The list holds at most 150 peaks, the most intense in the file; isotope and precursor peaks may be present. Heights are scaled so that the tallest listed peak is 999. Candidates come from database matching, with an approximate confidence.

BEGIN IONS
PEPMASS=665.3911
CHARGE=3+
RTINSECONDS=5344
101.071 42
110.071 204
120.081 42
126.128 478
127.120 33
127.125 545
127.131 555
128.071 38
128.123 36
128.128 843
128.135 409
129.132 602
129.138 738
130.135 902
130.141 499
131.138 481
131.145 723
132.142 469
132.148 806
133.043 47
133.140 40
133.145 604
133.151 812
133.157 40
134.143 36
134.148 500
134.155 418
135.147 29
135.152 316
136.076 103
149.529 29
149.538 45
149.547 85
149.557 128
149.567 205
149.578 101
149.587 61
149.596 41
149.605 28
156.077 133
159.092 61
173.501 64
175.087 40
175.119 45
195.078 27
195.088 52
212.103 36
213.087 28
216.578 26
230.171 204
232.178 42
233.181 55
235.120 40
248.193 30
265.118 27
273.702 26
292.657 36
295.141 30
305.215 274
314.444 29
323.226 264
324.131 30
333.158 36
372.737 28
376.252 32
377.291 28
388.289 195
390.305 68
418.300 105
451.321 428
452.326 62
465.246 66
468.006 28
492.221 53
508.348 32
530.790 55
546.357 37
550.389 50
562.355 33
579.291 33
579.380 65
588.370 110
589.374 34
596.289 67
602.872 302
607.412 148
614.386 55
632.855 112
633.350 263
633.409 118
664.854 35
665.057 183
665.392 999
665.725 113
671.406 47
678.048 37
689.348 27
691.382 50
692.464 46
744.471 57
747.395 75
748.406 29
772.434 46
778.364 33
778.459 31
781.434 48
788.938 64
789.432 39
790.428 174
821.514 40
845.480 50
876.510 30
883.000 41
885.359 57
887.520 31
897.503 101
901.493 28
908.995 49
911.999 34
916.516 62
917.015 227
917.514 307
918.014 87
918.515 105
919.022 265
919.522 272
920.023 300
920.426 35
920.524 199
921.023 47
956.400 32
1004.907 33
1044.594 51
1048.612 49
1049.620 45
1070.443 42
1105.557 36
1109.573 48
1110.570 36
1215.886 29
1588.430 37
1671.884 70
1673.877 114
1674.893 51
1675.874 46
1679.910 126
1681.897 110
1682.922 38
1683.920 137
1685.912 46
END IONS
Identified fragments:
m/z 451.32: y1 +K(tmtpro)
m/z 579.38: y2 +Q
m/z 692.46: y3 +L
m/z 821.51: y4 +E
m/z 602.87: y7^2 +NRL
m/z 788.94: y10^2 +QED
m/z 418.30: b1 +(tmtpro)-I
m/z 546.36: b2 +Q
m/z 790.43: b4 +ED
m/z 530.79: b6^2 +NR
m/z 562.36: y2-NH3
m/z 390.31: a1
m/z 665.39: p^3
m/z 101.07: imm Q
m/z 305.22: whole tag
m/z 126.13: tag reporter
m/z 127.12: tag reporter
m/z 127.13: tag reporter
m/z 127.13: tag reporter
m/z 128.12: tag reporter
m/z 128.13: tag reporter
m/z 128.14: tag reporter
m/z 129.13: tag reporter
m/z 129.14: tag reporter
m/z 130.14: tag reporter
m/z 130.14: tag reporter
m/z 131.14: tag reporter
m/z 131.15: tag reporter
m/z 132.14: tag reporter
m/z 132.15: tag reporter
m/z 133.14: tag reporter
m/z 133.15: tag reporter
m/z 133.15: tag reporter
m/z 133.16: tag reporter
m/z 134.14: tag reporter
m/z 134.15: tag reporter
m/z 134.16: tag reporter
m/z 135.15: tag reporter
m/z 135.15: tag reporter
m/z 452.33: y1 13C
m/z 665.73: p^3 13C
Possible identities:
* (tmtpro)-IQEDNRLELQK(tmtpro) (prob. 0.99)
Modifications: a TMTpro tag on the N-terminus and a TMTpro tag on K11; Elemental formula: C74[13C]14H150N20[15N]4O27; Error: +3.1 ppm; Explained intensity: 63%; Protein: Splicing factor Cactin (Cactin, Q9CS00)

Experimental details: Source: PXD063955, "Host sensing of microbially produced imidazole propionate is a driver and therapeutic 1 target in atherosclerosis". Organism of origin: Mus musculus. The peptides come from proteins digested with trypsin. The mass spectrometer used was Orbitrap Fusion, with HCD as the fragmentation method.